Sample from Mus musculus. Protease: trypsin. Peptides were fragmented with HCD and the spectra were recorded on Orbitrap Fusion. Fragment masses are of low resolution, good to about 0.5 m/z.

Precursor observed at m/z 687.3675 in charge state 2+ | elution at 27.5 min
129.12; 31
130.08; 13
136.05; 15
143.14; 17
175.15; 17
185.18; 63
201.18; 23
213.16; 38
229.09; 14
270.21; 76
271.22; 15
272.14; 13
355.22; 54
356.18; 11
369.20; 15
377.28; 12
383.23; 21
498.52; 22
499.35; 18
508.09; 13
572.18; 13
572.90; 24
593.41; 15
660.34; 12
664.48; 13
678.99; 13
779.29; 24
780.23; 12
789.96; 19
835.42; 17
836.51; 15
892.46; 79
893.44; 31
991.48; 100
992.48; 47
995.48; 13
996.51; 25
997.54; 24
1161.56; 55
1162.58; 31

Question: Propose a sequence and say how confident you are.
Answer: LVGIVGGNASETEK 0.99

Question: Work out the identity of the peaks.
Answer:
y1-H2O: 129.12
a2: 185.18
b2: 213.16
b3: 270.21
a4: 355.22
y3: 377.28
b4: 383.23
y5: 593.41
y6: 664.48
y8: 835.42
y9: 892.46
y9 iso1: 893.44
y10: 991.48
y10 iso1: 992.48
b11: 997.54
y12: 1161.56
y12 iso1: 1162.58

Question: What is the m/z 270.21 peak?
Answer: At m/z 270.21: b3, corresponding to the first 3 residues (LVG), charge 1+.

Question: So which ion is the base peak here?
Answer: That's y10 at m/z 991.48, in other words the last 10 residues (VGGNASETEK), charge 1+.